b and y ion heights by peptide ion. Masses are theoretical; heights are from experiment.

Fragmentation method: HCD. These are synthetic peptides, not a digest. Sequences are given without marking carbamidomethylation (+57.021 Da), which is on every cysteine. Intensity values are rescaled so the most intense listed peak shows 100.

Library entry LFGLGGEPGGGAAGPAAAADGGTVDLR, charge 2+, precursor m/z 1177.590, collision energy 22
BEGIN PEAKS
175.119 11 <y1>
288.203 32 <y2>
318.181 7 <b3>
403.230 17 <y3>
431.265 6 <b4>
488.287 3 <b5>
502.298 8 <y4>
545.308 4 <b6>
603.346 4 <y5>
660.367 5 <y6>
674.351 100 <b7>
717.389 40 <y7>
771.404 3 <b8>
828.425 6 <b9>
832.416 19 <y8>
840.919 99 <y20 2+>
885.446 10 <b10>
903.453 27 <y9>
905.440 8 <y21 2+>
933.951 17 <y22 2+>
942.468 9 <b11>
962.461 44 <y23 2+>
974.490 26 <y10>
1013.505 23 <b12>
1019.003 13 <y24 2+>
1045.527 14 <y11>
1047.514 69 <y25 2+>
1084.542 39 <b13>
1121.048 7 <y26 2+>
1141.564 19 <b14>
1213.617 24 <y13>
1270.639 52 <y14>
1309.654 9 <b16>
1341.676 25 <y15>
1380.691 14 <b17>
1412.713 6 <y16>
1451.728 14 <b18>
1469.734 8 <y17>
1522.765 10 <b19>
1526.756 7 <y18>
1583.777 5 <y19>
1637.792 11 <b20>
1680.830 86 <y20>
1809.873 2 <y21>
1923.916 3 <y23>
1951.951 3 <b24>
END PEAKS

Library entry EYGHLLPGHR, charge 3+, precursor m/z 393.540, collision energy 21
BEGIN PEAKS
156.593 4 <y2 2+>
175.119 7 <y1>
233.630 72 <y4 2+>
312.178 6 <y2>
357.184 3 <b6 2+>
369.199 23 <y3>
415.243 3 <y7 2+>
443.754 14 <y8 2+>
466.252 100 <y4>
600.278 7 <b5>
713.362 4 <b6>
END PEAKS

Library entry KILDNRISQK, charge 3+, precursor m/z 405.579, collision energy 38
BEGIN PEAKS
147.113 81 <y1>
242.186 12 <b2>
275.171 8 <y2>
292.674 7 <b5 2+>
362.203 40 <y3>
370.724 6 <b6 2+>
373.219 17 <y6 2+>
430.733 13 <y7 2+>
475.287 11 <y4>
487.275 26 <y8 2+>
584.340 22 <b5>
631.389 5 <y5>
745.432 72 <y6>
860.458 100 <y7>
973.543 69 <y8>
END PEAKS

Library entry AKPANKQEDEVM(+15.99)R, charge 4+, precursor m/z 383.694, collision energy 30
BEGIN PEAKS
175.119 32 <y1>
200.139 41 <b2>
211.115 9 <y3 2+>
322.154 100 <y2>
368.229 3 <b4>
421.223 33 <y3>
434.238 5 <b8 2+>
444.879 3 <y11 3+>
491.751 10 <b9 2+>
550.265 8 <y4>
582.769 2 <y9 2+>
610.367 3 <b6>
665.292 4 <y5>
666.814 3 <y11 2+>
922.393 3 <y7>
END PEAKS

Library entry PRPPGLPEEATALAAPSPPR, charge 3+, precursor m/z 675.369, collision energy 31
BEGIN PEAKS
175.119 9 <y1>
254.161 10 <b2>
272.172 3 <y2>
277.158 21 <y5 2+>
312.677 4 <y6 2+>
358.216 4 <b7 2+>
369.224 9 <y3>
422.737 3 <b8 2+>
456.257 8 <y4>
487.259 15 <b9 2+>
522.777 21 <b10 2+>
553.309 100 <y5>
573.301 15 <b11 2+>
608.820 31 <b12 2+>
618.372 23 <b6>
624.346 43 <y6>
665.362 24 <b13 2+>
695.383 49 <y7>
700.880 17 <b14 2+>
736.399 8 <b15 2+>
808.468 26 <y8>
828.441 3 <b17 2+>
844.468 4 <b8>
973.510 9 <b9>
980.552 8 <y10>
1044.547 10 <b10>
1145.595 4 <b11>
1216.632 10 <b12>
1471.790 3 <b15>
END PEAKS